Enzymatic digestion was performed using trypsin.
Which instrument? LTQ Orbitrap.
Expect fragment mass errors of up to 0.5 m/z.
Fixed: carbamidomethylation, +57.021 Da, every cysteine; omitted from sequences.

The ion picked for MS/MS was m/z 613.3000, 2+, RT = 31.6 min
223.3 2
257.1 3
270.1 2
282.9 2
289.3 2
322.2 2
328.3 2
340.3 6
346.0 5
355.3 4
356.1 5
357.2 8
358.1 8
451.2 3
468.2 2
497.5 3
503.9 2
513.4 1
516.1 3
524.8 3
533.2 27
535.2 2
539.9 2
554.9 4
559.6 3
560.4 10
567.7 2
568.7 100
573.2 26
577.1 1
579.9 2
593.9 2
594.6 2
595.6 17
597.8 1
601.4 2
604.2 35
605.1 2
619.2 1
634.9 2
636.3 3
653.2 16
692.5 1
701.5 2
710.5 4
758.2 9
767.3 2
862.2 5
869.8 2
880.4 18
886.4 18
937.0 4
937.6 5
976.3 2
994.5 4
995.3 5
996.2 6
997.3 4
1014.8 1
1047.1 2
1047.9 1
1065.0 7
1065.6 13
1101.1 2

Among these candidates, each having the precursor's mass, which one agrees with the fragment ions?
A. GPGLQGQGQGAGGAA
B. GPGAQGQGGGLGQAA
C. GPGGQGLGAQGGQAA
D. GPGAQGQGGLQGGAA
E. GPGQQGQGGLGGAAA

The answer is E, GPGQQGQGGLGGAAA.

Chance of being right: 99%
Annotation:
  322.2 b4-H2O
  346.0 y5
  451.2 b5-NH3
  468.2 b5
  516.1 y7
  573.2 y8
  604.2 precursor-H2O(2+)
  636.3 b7-NH3
  653.2 b7
  710.5 b8
  758.2 y10
  880.4 b10
  886.4 y11
  976.3 b12-H2O
  994.5 b12
  1065.6 b13